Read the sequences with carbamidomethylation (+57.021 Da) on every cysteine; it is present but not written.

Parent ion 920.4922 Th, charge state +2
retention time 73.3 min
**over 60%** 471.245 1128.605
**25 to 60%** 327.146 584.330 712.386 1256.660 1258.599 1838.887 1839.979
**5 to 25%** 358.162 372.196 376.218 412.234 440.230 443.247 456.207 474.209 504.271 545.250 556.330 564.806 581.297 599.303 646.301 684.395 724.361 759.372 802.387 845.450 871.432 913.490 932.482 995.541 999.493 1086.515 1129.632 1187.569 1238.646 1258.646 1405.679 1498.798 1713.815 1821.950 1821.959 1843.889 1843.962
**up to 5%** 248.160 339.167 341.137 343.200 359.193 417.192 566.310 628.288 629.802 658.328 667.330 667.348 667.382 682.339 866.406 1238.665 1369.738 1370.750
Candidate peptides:
* IDLEIQPVSNSQDLLR (prob. 90%)
Calculated monoisotopic mass: 1838.9738 Da | Error: -2.1 ppm | Share of listed intensity explained: 46% | Cleavages seen: 6 of 15 | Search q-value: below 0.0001 | Organism: Flavobacterium johnsoniae
Interpreted peaks: 1128.605 is y10+ | 471.245 is b4+ | 712.386 is b6+ | 1839.979 is parent+ | 584.330 is b5+ | 1256.660 is y11+ | 932.482 is y8+ | 1238.646 is y11-H2O+ | 358.162 is DLE internal | 845.450 is y7+ | 564.806 is y10++ | 995.541 is b9+ | 684.395 is a6+ | 1498.798 is y13+ | 1370.750 is y12+ M+1 | 1369.738 is y12+

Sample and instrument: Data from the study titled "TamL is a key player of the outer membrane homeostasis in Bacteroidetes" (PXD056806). The sample derives from Flavobacterium johnsoniae. Sample conditions: medium: CYE medium. The protein sample was treated with trypsin for digestion. The instrument used was timsTOF Pro.